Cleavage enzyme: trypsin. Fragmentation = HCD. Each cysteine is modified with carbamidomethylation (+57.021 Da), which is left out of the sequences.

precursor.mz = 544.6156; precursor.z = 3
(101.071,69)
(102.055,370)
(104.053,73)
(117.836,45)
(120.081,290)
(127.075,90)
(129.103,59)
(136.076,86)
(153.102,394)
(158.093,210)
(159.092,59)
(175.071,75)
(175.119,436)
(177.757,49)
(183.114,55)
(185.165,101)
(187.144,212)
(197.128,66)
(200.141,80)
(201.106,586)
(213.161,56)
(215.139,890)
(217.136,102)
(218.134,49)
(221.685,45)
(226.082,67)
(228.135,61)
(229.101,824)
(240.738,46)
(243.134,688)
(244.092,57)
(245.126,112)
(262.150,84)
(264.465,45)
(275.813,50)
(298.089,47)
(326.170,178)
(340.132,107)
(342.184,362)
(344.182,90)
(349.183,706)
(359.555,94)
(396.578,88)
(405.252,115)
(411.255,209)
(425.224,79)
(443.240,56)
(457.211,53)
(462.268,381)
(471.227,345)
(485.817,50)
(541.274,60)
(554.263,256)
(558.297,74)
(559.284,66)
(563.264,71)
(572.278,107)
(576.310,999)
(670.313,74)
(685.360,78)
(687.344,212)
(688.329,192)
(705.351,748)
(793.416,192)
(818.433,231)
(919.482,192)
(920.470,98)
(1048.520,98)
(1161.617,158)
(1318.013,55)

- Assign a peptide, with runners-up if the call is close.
    IEPMLETLENLSSR (near certain)

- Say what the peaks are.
  immonium E	102.055
immonium M	104.053
y1-NH3	158.093
internal SS	175.071
y1	175.119
internal NL-CO	200.141
internal PM-CO	201.106
a2	215.139
internal EN-H2O	226.082
internal NL	228.135
internal PM	229.101
b2	243.134
internal EN	244.092
y2-NH3	245.126
y2	262.150
internal LET-H2O	326.170
internal PML	342.184
internal LET	344.182
y3	349.183
y4	462.268
b4	471.227
y5-H2O	558.297
y5-NH3	559.284
internal PMLET	572.278
y5	576.310
internal PMLETL	685.360
y6-H2O	687.344
y6-NH3	688.329
y6	705.351
y7	818.433
y8	919.482
y9	1048.520
y10	1161.617

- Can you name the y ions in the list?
  y1, y2, y3, y4, y5, y6, y7, y8, y9 and y10.

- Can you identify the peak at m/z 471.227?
  m/z 471.227 corresponds to b4, i.e. the first 4 residues (IEPM), charge 1+.

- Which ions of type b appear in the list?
  b2 and b4.